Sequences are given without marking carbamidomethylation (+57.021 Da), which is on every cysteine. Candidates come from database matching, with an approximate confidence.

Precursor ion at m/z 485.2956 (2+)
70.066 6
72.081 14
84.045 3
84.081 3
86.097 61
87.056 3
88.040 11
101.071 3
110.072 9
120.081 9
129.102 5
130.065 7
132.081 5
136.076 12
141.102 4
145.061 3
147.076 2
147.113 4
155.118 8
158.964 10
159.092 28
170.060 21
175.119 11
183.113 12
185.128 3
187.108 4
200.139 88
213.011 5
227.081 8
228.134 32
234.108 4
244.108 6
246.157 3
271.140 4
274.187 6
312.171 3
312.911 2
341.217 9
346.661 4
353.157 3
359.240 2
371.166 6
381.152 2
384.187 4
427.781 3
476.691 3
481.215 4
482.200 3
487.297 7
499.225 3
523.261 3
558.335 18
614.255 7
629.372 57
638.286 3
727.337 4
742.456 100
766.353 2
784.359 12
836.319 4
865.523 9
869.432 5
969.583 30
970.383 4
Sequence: NILAAQIAR
Match confidence: near certain
Modified residues: none | Theoretical neutral mass: 968.5767 Da | Precursor error: -0.1 ppm | Share of listed intensity explained: 59% | From protein: A-type ATP synthase subunit B (atpB, A0A060HSU8) | Protein positions: 163-171 | Species: Nitrososphaera viennensis | Peptide ends: one end was not made by the enzyme
Ion assignments:
mz,ion
84.045,immonium Q-NH3
86.097,immonium L/I
87.056,a1
101.071,immonium Q
175.119,y1
185.128,LA internal
200.139,a2
228.134,b2
246.157,y2
271.140,AAQ internal
341.217,b3
359.240,y3
487.297,y4
558.335,y5
629.372,y6
742.456,y7
969.583,precursor

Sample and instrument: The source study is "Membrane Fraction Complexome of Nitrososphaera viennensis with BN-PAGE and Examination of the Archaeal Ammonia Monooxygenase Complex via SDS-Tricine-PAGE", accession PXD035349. The sample derives from Nitrososphaera viennensis EN76. Conditions of this sample: strain: EN76; material: membrane fraction; medium: freshwater medium with ammonium chloride and pyruvate; setting: continuous bioreactor culture; extract: n-dodecyl-beta-D-maltoside solubilised membrane proteins, gel bands. Proteolytic enzyme: trypsin. For these measurements the instrument was Q Exactive HF. Processing: isotope clusters collapsed and converted to charge 1; other peaks left as measured.